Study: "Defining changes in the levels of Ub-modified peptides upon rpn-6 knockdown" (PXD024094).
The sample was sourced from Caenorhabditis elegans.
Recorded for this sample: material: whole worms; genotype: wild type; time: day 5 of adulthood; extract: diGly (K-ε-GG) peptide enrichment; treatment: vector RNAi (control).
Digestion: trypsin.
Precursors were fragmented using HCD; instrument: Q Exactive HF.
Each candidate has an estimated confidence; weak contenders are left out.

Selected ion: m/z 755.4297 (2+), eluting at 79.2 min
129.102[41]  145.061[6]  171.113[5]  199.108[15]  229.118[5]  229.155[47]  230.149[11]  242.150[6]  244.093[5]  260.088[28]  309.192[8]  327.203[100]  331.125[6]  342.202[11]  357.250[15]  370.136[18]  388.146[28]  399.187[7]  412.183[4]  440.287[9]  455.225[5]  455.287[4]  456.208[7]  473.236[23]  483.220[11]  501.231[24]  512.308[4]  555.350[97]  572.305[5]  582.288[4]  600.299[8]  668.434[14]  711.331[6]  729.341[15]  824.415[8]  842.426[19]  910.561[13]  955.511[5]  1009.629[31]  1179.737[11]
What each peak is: 145.061 b_2, 171.113 int(GI), 199.108 int(PT), 229.118 int(VE), 229.155 y_2, 230.149 int(TK), 242.150 int(AGI), 244.093 int(GDA), 260.088 b_3, 309.192 int(PTK-H2O), 327.203 int(PTK), 331.125 b_4, 342.202 int(IVE), 357.250 y_3, 370.136 b_5-H2O, 388.146 b_5, 440.287 y_4-H2O, 455.287 int(IVEL), 473.236 a_6, 483.220 b_6-H2O, 501.231 b_6, 555.350 y_5, 572.305 a_7, 582.288 b_7-H2O, 600.299 b_7, 668.434 y_6, 711.331 b_8-H2O, 729.341 b_8, 824.415 b_9-H2O, 842.426 b_9, 910.561 y_8, 955.511 b_10, 1009.629 y_9, 1179.737 y_11
Candidate: SGDAGIVELIPTKPL 99%
Calculated monoisotopic mass: 1508.8450 Da; Share of listed intensity explained: 90%; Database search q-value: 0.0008; Protein match: Elongation factor 1-alpha (eef-1A.1, P53013); Location: 396-410; Neutral mass: 1508.845 Da; Termini: one end was not made by the enzyme